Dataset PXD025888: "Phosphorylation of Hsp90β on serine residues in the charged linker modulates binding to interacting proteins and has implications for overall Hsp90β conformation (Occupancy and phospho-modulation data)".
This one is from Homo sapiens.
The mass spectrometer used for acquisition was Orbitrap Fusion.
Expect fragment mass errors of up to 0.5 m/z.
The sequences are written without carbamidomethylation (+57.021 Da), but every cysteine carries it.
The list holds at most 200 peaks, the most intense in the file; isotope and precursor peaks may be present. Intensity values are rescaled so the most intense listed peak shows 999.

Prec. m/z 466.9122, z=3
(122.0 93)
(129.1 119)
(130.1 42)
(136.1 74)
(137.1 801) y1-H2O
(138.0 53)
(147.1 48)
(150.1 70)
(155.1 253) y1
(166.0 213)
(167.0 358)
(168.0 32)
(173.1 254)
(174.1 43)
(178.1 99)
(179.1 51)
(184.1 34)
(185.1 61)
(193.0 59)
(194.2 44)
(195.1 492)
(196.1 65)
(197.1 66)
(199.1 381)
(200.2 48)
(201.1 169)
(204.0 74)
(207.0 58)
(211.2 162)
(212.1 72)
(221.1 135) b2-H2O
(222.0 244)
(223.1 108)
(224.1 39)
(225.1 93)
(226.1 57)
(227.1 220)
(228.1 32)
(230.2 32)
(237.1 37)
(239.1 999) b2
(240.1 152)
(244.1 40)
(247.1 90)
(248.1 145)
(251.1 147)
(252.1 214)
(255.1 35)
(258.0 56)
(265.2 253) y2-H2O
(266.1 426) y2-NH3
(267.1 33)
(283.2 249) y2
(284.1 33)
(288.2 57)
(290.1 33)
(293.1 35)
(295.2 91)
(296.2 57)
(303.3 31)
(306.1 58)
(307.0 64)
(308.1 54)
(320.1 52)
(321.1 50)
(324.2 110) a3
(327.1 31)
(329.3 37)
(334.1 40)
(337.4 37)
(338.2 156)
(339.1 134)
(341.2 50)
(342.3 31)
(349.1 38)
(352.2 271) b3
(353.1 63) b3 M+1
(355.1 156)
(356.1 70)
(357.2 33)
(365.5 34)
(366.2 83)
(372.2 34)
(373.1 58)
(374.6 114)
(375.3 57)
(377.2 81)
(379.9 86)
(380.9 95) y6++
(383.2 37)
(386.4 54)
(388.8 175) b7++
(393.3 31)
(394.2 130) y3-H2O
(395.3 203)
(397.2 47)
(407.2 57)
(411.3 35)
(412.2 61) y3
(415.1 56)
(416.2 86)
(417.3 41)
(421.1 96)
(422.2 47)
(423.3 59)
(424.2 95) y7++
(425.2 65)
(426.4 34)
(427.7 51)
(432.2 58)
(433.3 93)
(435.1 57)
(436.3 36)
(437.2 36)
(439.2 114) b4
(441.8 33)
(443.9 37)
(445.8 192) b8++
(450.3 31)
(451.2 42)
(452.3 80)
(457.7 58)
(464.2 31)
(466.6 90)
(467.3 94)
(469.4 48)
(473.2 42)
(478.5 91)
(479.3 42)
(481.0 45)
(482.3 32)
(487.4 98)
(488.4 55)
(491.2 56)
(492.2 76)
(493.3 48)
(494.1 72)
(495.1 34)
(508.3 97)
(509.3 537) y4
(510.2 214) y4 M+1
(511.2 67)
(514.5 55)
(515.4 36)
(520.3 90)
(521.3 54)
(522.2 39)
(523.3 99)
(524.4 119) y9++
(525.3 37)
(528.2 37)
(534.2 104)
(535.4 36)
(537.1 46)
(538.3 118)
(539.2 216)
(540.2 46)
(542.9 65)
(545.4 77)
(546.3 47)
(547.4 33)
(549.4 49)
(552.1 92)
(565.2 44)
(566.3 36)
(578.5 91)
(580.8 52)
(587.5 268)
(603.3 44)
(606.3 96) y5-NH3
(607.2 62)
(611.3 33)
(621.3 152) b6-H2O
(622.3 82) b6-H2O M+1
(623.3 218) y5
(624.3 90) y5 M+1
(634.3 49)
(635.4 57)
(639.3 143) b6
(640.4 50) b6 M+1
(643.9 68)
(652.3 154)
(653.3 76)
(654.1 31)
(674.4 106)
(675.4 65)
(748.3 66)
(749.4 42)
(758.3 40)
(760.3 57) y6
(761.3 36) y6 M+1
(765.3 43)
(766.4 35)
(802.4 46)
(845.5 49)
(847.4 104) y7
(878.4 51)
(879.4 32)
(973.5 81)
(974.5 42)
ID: THLSLSHNPEQK(+8.01) - 99%
Modified residues: a heavy SILAC label on K12
Elemental formula: C53[13C]6H95N17[15N]2O20
Calculated mass: 1397.7143 Da
Precursor error: +0.4 ppm
Cleavages seen: 10 of 11
From protein: C-1-tetrahydrofolate synthase, cytoplasmic (MTHFD1, P11586)
Protein positions: 867-878
Taxon: Homo sapiens
Observed mass: 1397.715 Da